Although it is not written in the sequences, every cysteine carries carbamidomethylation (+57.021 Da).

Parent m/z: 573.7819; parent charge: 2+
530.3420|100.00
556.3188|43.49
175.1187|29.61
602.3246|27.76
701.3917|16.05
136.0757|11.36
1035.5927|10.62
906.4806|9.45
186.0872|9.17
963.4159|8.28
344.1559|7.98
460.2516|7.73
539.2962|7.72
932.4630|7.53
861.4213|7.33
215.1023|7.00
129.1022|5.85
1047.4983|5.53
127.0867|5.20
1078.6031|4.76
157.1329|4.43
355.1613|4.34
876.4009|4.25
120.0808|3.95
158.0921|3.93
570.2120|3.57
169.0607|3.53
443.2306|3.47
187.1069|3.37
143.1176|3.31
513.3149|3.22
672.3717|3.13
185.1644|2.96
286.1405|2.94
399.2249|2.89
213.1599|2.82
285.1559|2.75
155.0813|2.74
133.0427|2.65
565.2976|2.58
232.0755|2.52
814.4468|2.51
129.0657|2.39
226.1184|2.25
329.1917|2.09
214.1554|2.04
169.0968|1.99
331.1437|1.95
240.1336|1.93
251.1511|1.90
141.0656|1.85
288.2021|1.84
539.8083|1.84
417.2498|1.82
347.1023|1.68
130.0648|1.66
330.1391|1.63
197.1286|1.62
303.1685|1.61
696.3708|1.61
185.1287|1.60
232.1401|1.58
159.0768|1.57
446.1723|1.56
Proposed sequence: VDACVAAGIDR (99%)
Calculated mass: 1145.5499 Da
Bonds covered: 7 of 10
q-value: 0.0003
Peak identities:
530.3420|100.00 = unknown
556.3188|43.49 = unknown
175.1187|29.61 = y1
602.3246|27.76 = y6
701.3917|16.05 = y7
136.0757|11.36 = unknown
1035.5927|10.62 = unknown
906.4806|9.45 = unknown
186.0872|9.17 = unknown
963.4159|8.28 = unknown
344.1559|7.98 = unknown
460.2516|7.73 = y4
539.2962|7.72 = unknown
932.4630|7.53 = y9
861.4213|7.33 = y8
215.1023|7.00 = b2
129.1022|5.85 = unknown
1047.4983|5.53 = y10
127.0867|5.20 = unknown
1078.6031|4.76 = unknown
157.1329|4.43 = unknown
355.1613|4.34 = unknown
876.4009|4.25 = unknown
120.0808|3.95 = unknown
158.0921|3.93 = y1-NH3
570.2120|3.57 = unknown
169.0607|3.53 = unknown
443.2306|3.47 = y4-NH3
187.1069|3.37 = a2
143.1176|3.31 = unknown
513.3149|3.22 = unknown
672.3717|3.13 = unknown
185.1644|2.96 = unknown
286.1405|2.94 = b3
399.2249|2.89 = unknown
213.1599|2.82 = unknown
285.1559|2.75 = unknown
155.0813|2.74 = unknown
133.0427|2.65 = imm(C(cam))
565.2976|2.58 = unknown
232.0755|2.52 = unknown
814.4468|2.51 = unknown
129.0657|2.39 = unknown
226.1184|2.25 = unknown
329.1917|2.09 = unknown
214.1554|2.04 = unknown
169.0968|1.99 = unknown
331.1437|1.95 = ACV internal
240.1336|1.93 = unknown
251.1511|1.90 = unknown
141.0656|1.85 = unknown
288.2021|1.84 = unknown
539.8083|1.84 = unknown
417.2498|1.82 = unknown
347.1023|1.68 = DAC internal
130.0648|1.66 = unknown
330.1391|1.63 = unknown
197.1286|1.62 = unknown
303.1685|1.61 = unknown
696.3708|1.61 = unknown
185.1287|1.60 = unknown
232.1401|1.58 = unknown
159.0768|1.57 = unknown
446.1723|1.56 = b4

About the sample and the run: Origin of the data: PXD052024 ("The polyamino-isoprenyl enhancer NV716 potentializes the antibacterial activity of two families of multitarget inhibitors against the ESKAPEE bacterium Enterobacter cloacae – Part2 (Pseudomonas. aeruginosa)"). organism=Pseudomonas aeruginosa BWHPSA046. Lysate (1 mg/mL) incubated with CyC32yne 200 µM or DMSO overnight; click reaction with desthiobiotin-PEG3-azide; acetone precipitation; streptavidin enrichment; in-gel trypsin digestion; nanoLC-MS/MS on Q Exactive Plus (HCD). Sample conditions: strain: PAO1; material: total cell lysate; extract: streptavidin enrichment of desthiobiotin-clicked proteins. Cleaved with trypsin. Run on Q Exactive Plus. The peak lists were processed by MaxQuant, which moves fragments of known charge to their 1+ m/z.